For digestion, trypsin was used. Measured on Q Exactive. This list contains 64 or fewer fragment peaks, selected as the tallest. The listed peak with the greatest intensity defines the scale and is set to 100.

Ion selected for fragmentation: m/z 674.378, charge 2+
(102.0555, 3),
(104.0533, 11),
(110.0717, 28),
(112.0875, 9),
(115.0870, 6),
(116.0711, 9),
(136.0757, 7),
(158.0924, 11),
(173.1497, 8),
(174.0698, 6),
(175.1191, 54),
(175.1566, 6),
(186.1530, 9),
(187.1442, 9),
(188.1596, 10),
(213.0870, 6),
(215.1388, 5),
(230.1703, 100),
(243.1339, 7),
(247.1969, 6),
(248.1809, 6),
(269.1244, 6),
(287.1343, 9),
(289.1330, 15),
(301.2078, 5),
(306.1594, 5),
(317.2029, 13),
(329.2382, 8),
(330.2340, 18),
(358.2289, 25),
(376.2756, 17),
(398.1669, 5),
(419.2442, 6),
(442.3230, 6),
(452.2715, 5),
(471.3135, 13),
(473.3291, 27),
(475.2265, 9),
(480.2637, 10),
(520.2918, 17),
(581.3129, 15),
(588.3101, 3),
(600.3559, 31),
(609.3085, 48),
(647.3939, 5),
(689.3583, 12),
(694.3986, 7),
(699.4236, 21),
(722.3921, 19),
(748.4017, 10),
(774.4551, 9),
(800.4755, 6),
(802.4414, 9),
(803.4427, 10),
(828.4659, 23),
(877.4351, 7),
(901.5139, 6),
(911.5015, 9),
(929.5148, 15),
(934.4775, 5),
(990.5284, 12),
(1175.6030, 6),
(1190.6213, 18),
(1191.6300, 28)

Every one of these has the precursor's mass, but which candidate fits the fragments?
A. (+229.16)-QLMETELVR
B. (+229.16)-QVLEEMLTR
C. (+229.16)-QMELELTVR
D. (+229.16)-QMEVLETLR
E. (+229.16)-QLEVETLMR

E, peptide (+229.16)-QLEVETLMR. Counting the matched b and y ions gives 5 for A, 6 for B, 3 for C, 3 for D and 12 for E.

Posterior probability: 0.99
Peak identities:
| m/z | ion |
|---|---|
| 102.0555 | immonium E |
| 104.0533 | immonium M |
| 112.0875 | immonium R-NH3 |
| 158.0924 | y1-NH3 |
| 175.1191 | y1 |
| 230.1703 | tag ion |
| 289.1330 | y2-NH3 |
| 306.1594 | y2 |
| 330.2340 | a1 |
| 358.2289 | b1 |
| 419.2442 | y3 |
| 471.3135 | b2 |
| 520.2918 | y4 |
| 600.3559 | b3 |
| 699.4236 | b4 |
| 748.4017 | y6 |
| 800.4755 | a5 |
| 828.4659 | b5 |
| 901.5139 | a6 |
| 911.5015 | b6-H2O |
| 929.5148 | b6 |
| 990.5284 | y8 |